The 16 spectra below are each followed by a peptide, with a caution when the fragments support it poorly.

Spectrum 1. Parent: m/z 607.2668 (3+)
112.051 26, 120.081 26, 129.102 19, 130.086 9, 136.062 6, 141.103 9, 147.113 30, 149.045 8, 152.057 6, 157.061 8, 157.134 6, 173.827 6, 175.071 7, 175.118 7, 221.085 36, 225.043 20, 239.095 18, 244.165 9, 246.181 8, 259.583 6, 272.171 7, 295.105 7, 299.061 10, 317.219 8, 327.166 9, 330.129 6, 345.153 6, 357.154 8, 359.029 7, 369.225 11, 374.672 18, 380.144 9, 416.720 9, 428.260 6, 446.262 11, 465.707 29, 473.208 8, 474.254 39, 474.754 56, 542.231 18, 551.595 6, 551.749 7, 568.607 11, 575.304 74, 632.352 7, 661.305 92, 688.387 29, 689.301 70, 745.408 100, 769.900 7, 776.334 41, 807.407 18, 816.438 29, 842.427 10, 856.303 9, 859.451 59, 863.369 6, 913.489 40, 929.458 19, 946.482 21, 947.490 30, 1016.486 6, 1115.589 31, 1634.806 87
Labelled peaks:
| m/z | ion |
|---|---|
| 147.113 | y_1 +K |
| 246.181 | y_2 +V |
| 317.219 | y_3 +A |
| 446.262 | y_4 +E |
| 575.304 | y_5 +E |
| 688.387 | y_6 +L |
| 745.408 | y_7 +G |
| 859.451 | y_8 +N |
| 946.482 | y_9 +S |
| 473.208 | b_4 |
| 129.102 | y_1-18 |
| 130.086 | y_1-17 |
| 842.427 | y_8-17 |
| 929.458 | y_9-17 |
| 1016.486 | y_10-17 |
| 542.231 | b_5-98 |
| 689.301 | b_6-98 |
| 345.153 | b_6-98^2 |
| 776.334 | b_7-98 |
| 856.303 | b_7-18 |
| 863.369 | b_8-98 |
| 175.071 | a_2 |
| 330.129 | EEA internal |
| 120.081 | immonium F |
Putative IDs:
- SDRNS[Phospho]FSSNGLEEAVK (80%)
- S[Phospho]DRNSFSSNGLEEAVK (20%)
The peaks do not settle the modification site.
Species: Exaiptasia diaphana

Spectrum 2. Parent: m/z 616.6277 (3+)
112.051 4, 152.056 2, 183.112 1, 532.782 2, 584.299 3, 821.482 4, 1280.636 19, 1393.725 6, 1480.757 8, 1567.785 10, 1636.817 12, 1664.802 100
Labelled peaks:
| m/z | ion |
|---|---|
| 821.482 | y_6 |
| 532.782 | y_8^2 +QD |
| 1280.636 | y_10 +SE |
| 1393.725 | y_11 +I |
| 1480.757 | y_12 +S |
| 1567.785 | y_13 +S |
| 1636.817 | y_14-98 |
| 183.112 | b_2-98 |
Putative IDs:
- LS[Phospho]SSISEQDFFVRPR (80%)
- LSS[Phospho]SISEQDFFVRPR (15%)
The peaks do not settle the modification site.

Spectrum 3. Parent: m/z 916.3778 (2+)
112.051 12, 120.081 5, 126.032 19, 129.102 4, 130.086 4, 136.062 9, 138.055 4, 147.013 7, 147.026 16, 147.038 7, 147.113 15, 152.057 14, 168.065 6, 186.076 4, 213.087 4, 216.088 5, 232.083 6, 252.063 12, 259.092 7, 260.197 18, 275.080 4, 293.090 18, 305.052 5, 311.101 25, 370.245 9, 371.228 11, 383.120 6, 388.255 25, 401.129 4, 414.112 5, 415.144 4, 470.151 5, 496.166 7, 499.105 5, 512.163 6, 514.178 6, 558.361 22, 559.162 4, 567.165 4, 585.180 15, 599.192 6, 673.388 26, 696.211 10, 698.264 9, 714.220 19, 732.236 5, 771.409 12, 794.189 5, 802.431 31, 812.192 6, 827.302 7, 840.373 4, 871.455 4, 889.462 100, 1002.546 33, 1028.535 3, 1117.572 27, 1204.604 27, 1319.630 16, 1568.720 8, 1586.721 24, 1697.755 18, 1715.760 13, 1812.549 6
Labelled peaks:
| m/z | ion |
|---|---|
| 147.113 | y_1 +K |
| 260.197 | y_2 +L |
| 388.255 | y_3 +Q |
| 558.361 | y_5 +GI |
| 673.388 | y_6 +D |
| 802.431 | y_7 +E |
| 889.462 | y_8 +S |
| 1002.546 | y_9 +L |
| 1117.572 | y_10 +D |
| 1204.604 | y_11 +S |
| 1319.630 | y_12 +D |
| 129.102 | y_1-18 |
| 130.086 | y_1-17 |
| 370.245 | y_3-18 |
| 371.228 | y_3-17 |
| 871.455 | y_8-18 |
| 213.087 | b_2-98 |
| 415.144 | b_4-98 |
| 732.236 | b_7-98 |
| 812.192 | b_7-18 |
| 499.105 | T[Phospho]SDD internal |
Putative IDs:
- [Acetyl]-ST[Phospho]SDDSDLSEDGIQLK (50%)
- [Acetyl]-STS[Phospho]DDSDLSEDGIQLK (25%)
- [Acetyl]-S[Phospho]TSDDSDLSEDGIQLK (20%)
The peaks do not settle the modification site.
Species: Exaiptasia diaphana

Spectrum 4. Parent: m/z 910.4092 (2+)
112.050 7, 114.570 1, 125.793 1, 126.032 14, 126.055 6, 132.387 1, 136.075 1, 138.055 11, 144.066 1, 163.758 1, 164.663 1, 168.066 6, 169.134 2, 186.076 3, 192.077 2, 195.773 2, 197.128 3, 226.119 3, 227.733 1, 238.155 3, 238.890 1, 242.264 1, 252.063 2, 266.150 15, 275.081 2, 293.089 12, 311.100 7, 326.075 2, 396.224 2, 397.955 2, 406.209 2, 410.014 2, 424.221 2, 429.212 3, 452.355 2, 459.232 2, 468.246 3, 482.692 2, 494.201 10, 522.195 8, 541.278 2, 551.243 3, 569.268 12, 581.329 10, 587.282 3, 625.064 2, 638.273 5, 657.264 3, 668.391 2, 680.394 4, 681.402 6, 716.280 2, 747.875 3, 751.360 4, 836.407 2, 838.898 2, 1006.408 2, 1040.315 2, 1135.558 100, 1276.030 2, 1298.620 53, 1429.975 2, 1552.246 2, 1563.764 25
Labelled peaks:
| m/z | ion |
|---|---|
| 551.243 | y_5 |
| 638.273 | y_6 +S |
| 751.360 | y_7 +I |
| 1135.558 | y_11 |
| 1298.620 | y_12 +Y |
| 747.875 | y_14^2 +PV |
| 326.075 | b_3 +ASS[Phospho] |
| 522.195 | b_5 +PV |
| 1563.764 | y_15-98 |
| 424.221 | b_5-98 |
| 587.282 | b_6-98 |
| 494.201 | a_5 |
| 169.134 | PV-28 internal |
| 197.128 | PV internal |
| 136.075 | immonium Y |
Putative IDs:
- ASS[Phospho]PVYPSSIISSSSDR (85%)
- AS[Phospho]SPVYPSSIISSSSDR (5%)
The peaks do not settle the modification site.
PTMs: phosphorylation on S3; Elemental formula: C73H119N20O32P; Species: Exaiptasia diaphana

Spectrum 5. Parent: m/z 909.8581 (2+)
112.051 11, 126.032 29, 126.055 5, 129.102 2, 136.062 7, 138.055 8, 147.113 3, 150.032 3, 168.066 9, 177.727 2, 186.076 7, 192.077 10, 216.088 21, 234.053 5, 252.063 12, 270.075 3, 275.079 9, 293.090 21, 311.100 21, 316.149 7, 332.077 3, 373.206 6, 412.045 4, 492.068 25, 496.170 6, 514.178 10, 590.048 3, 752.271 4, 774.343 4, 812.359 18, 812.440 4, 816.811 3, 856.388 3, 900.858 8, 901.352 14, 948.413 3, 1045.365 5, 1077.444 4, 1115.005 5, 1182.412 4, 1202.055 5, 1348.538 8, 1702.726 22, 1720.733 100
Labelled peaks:
| m/z | ion |
|---|---|
| 147.113 | y_1 +K |
| 373.206 | y_3 +PE |
| 1045.365 | y_9 |
| 1182.412 | y_10 +H |
| 752.271 | y_13^2 +ASY |
| 816.811 | y_14^2 +E |
| 316.149 | b_3 +VSE |
| 774.343 | b_7 |
| 1077.444 | b_10 +TSD |
| 129.102 | y_1-18 |
| 514.178 | y_9-18^2 |
| 1348.538 | b_13-98 |
| 900.858 | precursor-18^2 |
| 901.352 | precursor-17^2 |
Putative IDs:
- VSEASYHTSDSDS[Phospho]PEK (75%)
- VSEASYHTSDS[Phospho]DSPEK (15%)
The peaks do not settle the modification site.
Species: Exaiptasia diaphana

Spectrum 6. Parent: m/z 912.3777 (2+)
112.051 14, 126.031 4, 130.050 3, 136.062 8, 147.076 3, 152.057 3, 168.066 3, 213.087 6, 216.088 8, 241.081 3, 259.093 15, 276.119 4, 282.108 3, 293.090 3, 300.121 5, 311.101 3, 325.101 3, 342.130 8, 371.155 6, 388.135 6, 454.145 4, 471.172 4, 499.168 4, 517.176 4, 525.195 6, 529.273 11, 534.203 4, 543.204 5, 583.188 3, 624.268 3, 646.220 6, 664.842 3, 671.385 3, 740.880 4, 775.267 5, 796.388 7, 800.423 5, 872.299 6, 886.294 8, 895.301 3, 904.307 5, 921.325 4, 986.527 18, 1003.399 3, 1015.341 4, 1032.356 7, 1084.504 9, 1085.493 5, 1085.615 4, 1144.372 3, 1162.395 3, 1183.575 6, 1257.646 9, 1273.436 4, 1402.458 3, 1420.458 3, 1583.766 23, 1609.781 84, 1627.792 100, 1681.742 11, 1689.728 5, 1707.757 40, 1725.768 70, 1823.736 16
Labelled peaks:
| m/z | ion |
|---|---|
| 1084.504 | y_9 |
| 1183.575 | y_10 +V |
| 671.385 | y_6-98 |
| 800.423 | y_7-98 |
| 986.527 | y_9-98 |
| 1085.615 | y_10-98 |
| 1257.646 | y_12-98 |
| 664.842 | y_13-98^2 |
| 213.087 | b_2-98 |
| 300.121 | b_3-98 |
| 371.155 | b_4-98 |
| 543.204 | b_6-98 |
| 1823.736 | precursor |
| 1085.493 | y_9+i |
Putative IDs:
- [Acetyl]-S[Phospho]TSAGDVSVEIRGS[Phospho]EK (50%)
- [Acetyl]-STS[Phospho]AGDVSVEIRGS[Phospho]EK (20%)
- [Acetyl]-ST[Phospho]SAGDVSVEIRGS[Phospho]EK (15%)
The peaks do not settle the modification site.
Species: Exaiptasia diaphana

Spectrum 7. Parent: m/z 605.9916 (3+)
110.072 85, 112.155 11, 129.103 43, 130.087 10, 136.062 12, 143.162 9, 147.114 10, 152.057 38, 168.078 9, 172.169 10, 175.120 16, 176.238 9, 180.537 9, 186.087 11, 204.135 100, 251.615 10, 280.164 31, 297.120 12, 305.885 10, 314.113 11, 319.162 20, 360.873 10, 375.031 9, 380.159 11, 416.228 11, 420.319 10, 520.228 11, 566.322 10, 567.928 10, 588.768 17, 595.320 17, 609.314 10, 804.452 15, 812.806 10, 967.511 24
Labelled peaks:
| m/z | ion |
|---|---|
| 147.114 | y_1 +K |
| 204.135 | y_2 +G |
| 319.162 | y_3 +D |
| 804.452 | y_8 |
| 967.511 | y_9 +Y |
| 186.087 | b_2 +QG |
| 129.103 | y_1-18 |
| 130.087 | y_1-17 |
| 168.078 | b_2-18 |
| 297.120 | b_3-17 |
| 595.320 | b_6-18 |
| 416.228 | b_8-18^2 |
| 110.072 | immonium H |
Putative IDs:
- QGQTVVVHYTGTLIDGK (90%)
PTMs: none; Elemental formula: C80H130N22O26; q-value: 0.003; Species: Exaiptasia diaphana

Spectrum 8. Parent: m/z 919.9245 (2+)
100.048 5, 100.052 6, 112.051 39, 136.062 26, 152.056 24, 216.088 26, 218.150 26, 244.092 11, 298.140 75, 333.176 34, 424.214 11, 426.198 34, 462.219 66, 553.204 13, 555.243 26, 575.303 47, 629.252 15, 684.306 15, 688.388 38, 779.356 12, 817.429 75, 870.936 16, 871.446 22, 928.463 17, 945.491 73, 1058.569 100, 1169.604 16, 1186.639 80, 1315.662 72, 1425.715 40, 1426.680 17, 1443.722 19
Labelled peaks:
| m/z | ion |
|---|---|
| 218.150 | y_2 +AK |
| 333.176 | y_3 +D |
| 462.219 | y_4 +E |
| 575.303 | y_5 +L |
| 688.388 | y_6 +L |
| 817.429 | y_7 +E |
| 945.491 | y_8 +Q |
| 1058.569 | y_9 +L |
| 1186.639 | y_10 +Q |
| 1315.662 | y_11 +E |
| 1443.722 | y_12 +Q |
| 928.463 | y_8-17 |
| 1169.604 | y_10-17 |
| 1425.715 | y_12-18 |
| 298.140 | b_3-98 |
| 426.198 | b_4-98 |
| 555.243 | b_5-98 |
| 870.936 | precursor-98^2 |
| 244.092 | DQ internal |
| 871.446 | precursor-98^2+i |
Putative IDs:
- S[Phospho]LDQEQLQELLEDAK (99%)
PTMs: phosphorylation on S1; Elemental formula: C74H124N19O33P; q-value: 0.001; Species: Exaiptasia diaphana

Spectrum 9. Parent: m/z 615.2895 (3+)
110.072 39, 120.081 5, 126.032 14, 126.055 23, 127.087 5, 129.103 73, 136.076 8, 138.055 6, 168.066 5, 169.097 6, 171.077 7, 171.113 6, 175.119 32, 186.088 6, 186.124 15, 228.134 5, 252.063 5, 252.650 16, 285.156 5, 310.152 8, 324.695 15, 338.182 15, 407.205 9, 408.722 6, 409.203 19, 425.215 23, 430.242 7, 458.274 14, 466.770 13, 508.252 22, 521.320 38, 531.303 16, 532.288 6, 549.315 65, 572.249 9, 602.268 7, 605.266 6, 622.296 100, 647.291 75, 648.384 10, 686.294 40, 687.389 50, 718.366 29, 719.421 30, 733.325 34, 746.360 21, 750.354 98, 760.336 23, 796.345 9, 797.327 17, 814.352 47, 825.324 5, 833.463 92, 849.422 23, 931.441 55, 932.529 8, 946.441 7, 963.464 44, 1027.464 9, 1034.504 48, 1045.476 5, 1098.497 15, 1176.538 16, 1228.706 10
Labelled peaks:
| m/z | ion |
|---|---|
| 175.119 | y_1 +R |
| 338.182 | y_2 +Y |
| 425.215 | y_3 +S |
| 572.249 | y_4 +M[Oxidation] |
| 686.294 | y_5 +N |
| 814.352 | y_6 +Q |
| 1027.464 | y_8 +NV |
| 1098.497 | y_9 +A |
| 647.291 | b_5 |
| 746.360 | b_6 +V |
| 409.203 | b_7^2 +A |
| 931.441 | b_8 +N |
| 407.205 | y_3-18 |
| 508.252 | y_4-64 |
| 622.296 | y_5-64 |
| 750.354 | y_6-64 |
| 796.345 | y_6-18 |
| 797.327 | y_6-17 |
| 849.422 | y_7-64 |
| 963.464 | y_8-64 |
| 1034.504 | y_9-64 |
| 549.315 | b_5-98 |
| 648.384 | b_6-98 |
| 324.695 | b_6-98^2 |
| 719.421 | b_7-98 |
| 833.463 | b_8-98 |
| 932.529 | b_9-98 |
| 466.770 | b_9-98^2 |
| 718.366 | a_6 |
| 171.113 | VA internal |
| 186.088 | AN internal |
| 228.134 | VQ internal |
| 285.156 | VAN internal |
| 110.072 | immonium H |
| 136.076 | immonium Y |
Putative IDs:
- KIST[Phospho]HVANVQNM[Oxidation]SYR (60%)
- KIS[Phospho]THVANVQNM[Oxidation]SYR (40%)
The peaks do not settle the modification site.

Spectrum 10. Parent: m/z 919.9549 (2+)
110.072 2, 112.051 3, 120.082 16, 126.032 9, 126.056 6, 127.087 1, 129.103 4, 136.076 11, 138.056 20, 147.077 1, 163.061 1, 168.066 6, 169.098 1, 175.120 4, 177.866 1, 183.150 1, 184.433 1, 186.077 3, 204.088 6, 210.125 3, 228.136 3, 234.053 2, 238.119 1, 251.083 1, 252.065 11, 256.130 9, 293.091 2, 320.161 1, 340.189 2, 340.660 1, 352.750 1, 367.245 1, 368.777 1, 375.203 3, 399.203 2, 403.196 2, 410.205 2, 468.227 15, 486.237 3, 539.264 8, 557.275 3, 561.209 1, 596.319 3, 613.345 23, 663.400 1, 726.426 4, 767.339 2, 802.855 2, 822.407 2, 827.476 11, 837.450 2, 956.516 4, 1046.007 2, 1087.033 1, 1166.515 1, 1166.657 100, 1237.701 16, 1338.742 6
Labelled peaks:
| m/z | ion |
|---|---|
| 175.120 | y_1 +R |
| 613.345 | y_5 |
| 726.426 | y_6 +L |
| 827.476 | y_7 +T |
| 956.516 | y_8 +E |
| 1166.657 | y_10 +PL |
| 1237.701 | y_11 +A |
| 1338.742 | y_12 +T |
| 596.319 | y_5-17 |
| 256.130 | b_3-98 |
| 403.196 | b_4-98 |
| 169.098 | AP internal |
| 320.161 | FTA internal |
| 340.189 | PLE internal |
| 120.082 | immonium F |
Putative IDs:
- S[Phospho]SVFTAPLETLPVNQR (60%)
- SS[Phospho]VFTAPLETLPVNQR (35%)
The peaks do not settle the modification site.
Species: Exaiptasia diaphana

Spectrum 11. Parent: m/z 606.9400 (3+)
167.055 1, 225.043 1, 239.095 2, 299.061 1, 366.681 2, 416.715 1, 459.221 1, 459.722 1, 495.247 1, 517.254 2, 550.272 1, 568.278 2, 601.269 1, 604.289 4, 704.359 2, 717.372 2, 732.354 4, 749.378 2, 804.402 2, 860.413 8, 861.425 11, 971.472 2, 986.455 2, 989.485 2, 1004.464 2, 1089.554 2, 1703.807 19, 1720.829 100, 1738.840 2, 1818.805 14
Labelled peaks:
| m/z | ion |
|---|---|
| 517.254 | y_5 |
| 604.289 | y_6 +S |
| 717.372 | y_7 +I |
| 804.402 | y_8 +S |
| 861.425 | y_9 +G |
| 989.485 | y_10 +Q |
| 495.247 | y_10^2 |
| 971.472 | y_10-18 |
| 732.354 | b_7-98 |
| 366.681 | b_7-98^2 |
| 860.413 | b_8-98 |
| 459.221 | b_9-98^2 |
| 1004.464 | b_10-98 |
| 601.269 | precursor-17^3 |
| 1818.805 | precursor |
| 459.722 | b_9-98^2+i |
Putative IDs:
- GS[Phospho]RQPSHQGSISGMGPR (50%)
- GSRQPS[Phospho]HQGSISGMGPR (40%)
The peaks do not settle the modification site.
Species: Exaiptasia diaphana

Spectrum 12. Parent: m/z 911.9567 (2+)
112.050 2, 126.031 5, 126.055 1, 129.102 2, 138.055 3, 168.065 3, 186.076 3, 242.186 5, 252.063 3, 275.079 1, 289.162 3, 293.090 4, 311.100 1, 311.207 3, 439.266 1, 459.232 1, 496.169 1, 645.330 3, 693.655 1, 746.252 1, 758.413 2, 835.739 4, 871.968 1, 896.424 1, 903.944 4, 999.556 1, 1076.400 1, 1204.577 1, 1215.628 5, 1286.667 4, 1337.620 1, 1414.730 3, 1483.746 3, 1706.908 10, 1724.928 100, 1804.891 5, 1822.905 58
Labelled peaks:
| m/z | ion |
|---|---|
| 289.162 | y_2 +NR |
| 645.330 | y_5 +NLE |
| 758.413 | y_6 +I |
| 999.556 | y_8 +QI |
| 1215.628 | y_10 +SE |
| 1286.667 | y_11 +A |
| 1414.730 | y_12 +Q |
| 242.186 | b_2 +KL |
| 1483.746 | y_13-98 |
| 311.207 | b_3-98 |
| 439.266 | b_4-98 |
| 1822.905 | precursor |
Putative IDs:
- KLS[Phospho]QASEQIINLENR (90%)
PTMs: phosphorylation on S3; Elemental formula: C73H128N23O29P; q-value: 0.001; Species: Exaiptasia diaphana

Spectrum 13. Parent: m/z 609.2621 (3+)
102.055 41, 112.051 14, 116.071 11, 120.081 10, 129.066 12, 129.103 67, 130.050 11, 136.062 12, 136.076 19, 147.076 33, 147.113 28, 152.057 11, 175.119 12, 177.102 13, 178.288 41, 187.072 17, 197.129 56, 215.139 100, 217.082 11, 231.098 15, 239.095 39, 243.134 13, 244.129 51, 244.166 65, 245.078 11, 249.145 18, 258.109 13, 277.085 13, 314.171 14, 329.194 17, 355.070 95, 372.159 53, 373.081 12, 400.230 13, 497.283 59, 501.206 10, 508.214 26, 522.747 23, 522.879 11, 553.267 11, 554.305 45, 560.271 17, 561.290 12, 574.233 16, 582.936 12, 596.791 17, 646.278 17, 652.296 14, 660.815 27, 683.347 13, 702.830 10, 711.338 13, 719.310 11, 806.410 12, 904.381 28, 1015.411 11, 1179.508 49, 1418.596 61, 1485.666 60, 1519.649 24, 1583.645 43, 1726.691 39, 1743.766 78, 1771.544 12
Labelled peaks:
| m/z | ion |
|---|---|
| 147.113 | y_1 +K |
| 244.166 | y_2 +P |
| 574.233 | y_4 +Y[Phospho]S |
| 904.381 | y_7 +DSK |
| 1179.508 | y_9 +FQ |
| 1583.645 | y_12 +M[Oxidation]EQ |
| 243.134 | b_2 +EI |
| 129.103 | y_1-18 |
| 314.171 | y_3-17 |
| 1015.411 | y_8-17 |
| 508.214 | y_8-17^2 |
| 1418.596 | y_11-18 |
| 1519.649 | y_12-64 |
| 372.159 | b_3-18 |
| 501.206 | b_4-18 |
| 102.055 | a_1 |
| 215.139 | a_2 |
| 120.081 | immonium F |
| 136.076 | immonium Y |
Putative IDs:
- EIM[Oxidation]EQFQDSKY[Phospho]SPK (60%)
- EIM[Oxidation]EQFQDSKYS[Phospho]PK (25%)
- anything else (15%)
The peaks do not settle the modification site.

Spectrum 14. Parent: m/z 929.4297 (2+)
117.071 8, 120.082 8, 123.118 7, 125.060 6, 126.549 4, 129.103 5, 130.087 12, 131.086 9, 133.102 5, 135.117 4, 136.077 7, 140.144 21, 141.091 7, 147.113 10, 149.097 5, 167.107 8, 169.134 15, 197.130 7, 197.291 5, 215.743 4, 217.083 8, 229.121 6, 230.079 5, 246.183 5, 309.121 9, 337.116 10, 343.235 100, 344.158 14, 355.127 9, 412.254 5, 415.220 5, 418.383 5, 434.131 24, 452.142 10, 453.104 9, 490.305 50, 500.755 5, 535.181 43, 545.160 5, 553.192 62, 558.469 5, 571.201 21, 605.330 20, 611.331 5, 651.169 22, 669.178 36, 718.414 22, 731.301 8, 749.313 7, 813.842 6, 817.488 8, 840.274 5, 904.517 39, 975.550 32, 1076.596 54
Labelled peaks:
| m/z | ion |
|---|---|
| 147.113 | y_1 +K |
| 246.183 | y_2 +V |
| 343.235 | y_3 +P |
| 490.305 | y_4 +F |
| 605.330 | y_5 +D |
| 718.414 | y_6 +L |
| 817.488 | y_7 +V |
| 904.517 | y_8 +S |
| 975.550 | y_9 +A |
| 1076.596 | y_10 +T |
| 453.104 | b_4 |
| 669.178 | b_6 +DT |
| 129.103 | y_1-18 |
| 130.087 | y_1-17 |
| 355.127 | b_4-98 |
| 571.201 | b_6-98 |
| 651.169 | b_6-18 |
| 169.134 | PV-28 internal |
| 197.130 | PV internal |
| 217.083 | DT internal |
| 229.121 | LD internal |
| 415.220 | SVLD internal |
| 120.082 | immonium F |
Putative IDs:
- [Gln->pyro-Glu]-QSSS[Phospho]DTLTASVLDFPVK (35%)
- [Gln->pyro-Glu]-QS[Phospho]SSDTLTASVLDFPVK (35%)
- [Gln->pyro-Glu]-QSS[Phospho]SDTLTASVLDFPVK (25%)
The peaks do not settle the modification site.
Species: Exaiptasia diaphana

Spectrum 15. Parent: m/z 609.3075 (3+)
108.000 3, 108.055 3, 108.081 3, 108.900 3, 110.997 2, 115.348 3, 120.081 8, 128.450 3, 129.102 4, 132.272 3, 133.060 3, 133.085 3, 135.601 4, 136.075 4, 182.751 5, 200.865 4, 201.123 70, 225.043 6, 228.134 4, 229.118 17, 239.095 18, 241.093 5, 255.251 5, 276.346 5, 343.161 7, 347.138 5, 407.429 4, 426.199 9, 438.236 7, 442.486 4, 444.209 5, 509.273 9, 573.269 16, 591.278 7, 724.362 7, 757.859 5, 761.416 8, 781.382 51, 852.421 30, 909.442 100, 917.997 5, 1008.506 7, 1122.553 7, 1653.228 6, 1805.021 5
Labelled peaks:
| m/z | ion |
|---|---|
| 438.236 | y_3 +YQK |
| 509.273 | y_4 +A |
| 724.362 | y_6 +NT |
| 781.382 | y_7 +G |
| 852.421 | y_8 +A |
| 909.442 | y_9 +G |
| 1008.506 | y_10 +V |
| 1122.553 | y_11 +N |
| 229.118 | b_2 +DI |
| 343.161 | b_3 +N |
| 444.209 | b_4 +T |
| 591.278 | b_5 +F |
| 129.102 | y_1-18 |
| 426.199 | b_4-18 |
| 573.269 | b_5-18 |
| 201.123 | a_2 |
| 228.134 | IN internal |
| 120.081 | immonium F |
| 136.075 | immonium Y |
Putative IDs:
- DINTFINVGAGNTAYQK (99%)
PTMs: none; Elemental formula: C80H124N22O27; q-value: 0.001; Species: Exaiptasia diaphana

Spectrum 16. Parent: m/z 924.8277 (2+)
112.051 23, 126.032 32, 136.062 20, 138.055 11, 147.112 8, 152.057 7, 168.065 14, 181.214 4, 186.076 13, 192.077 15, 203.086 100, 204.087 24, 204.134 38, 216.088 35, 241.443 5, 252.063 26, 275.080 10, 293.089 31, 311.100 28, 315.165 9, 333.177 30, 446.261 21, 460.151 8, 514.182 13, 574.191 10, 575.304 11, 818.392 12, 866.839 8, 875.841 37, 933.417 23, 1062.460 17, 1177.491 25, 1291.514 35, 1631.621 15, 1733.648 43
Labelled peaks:
| m/z | ion |
|---|---|
| 147.112 | y_1 +K |
| 204.134 | y_2 +G |
| 333.177 | y_3 +E |
| 446.261 | y_4 +L |
| 575.304 | y_5 +E |
| 818.392 | y_7 +NE |
| 933.417 | y_8 +D |
| 1062.460 | y_9 +E |
| 1177.491 | y_10 +D |
| 315.165 | y_3-18 |
| 460.151 | b_4-98 |
| 574.191 | b_5-98 |
| 875.841 | precursor-98^2 |
Putative IDs:
- M[Oxidation]S[Phospho]DQNDEDNEELEGK (99%)
PTMs: oxidation on M1 and phosphorylation on S2; Elemental formula: C67H106N19O38PS; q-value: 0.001; Species: Exaiptasia diaphana

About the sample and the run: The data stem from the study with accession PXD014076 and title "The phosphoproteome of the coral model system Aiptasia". In terms of species, the sample is from Exaiptasia diaphana. Phosphoproteomics of the sea anemone Aiptasia comparing aposymbiotic (symbiont-free) and symbiotic anemones. Recorded for this sample: material: whole anemones; extract: TiO2 phosphopeptide enrichment after high pH fractionation. Peptides were generated by digestion with trypsin. Where isotope peaks gave a fragment's charge, it was converted to its singly charged m/z.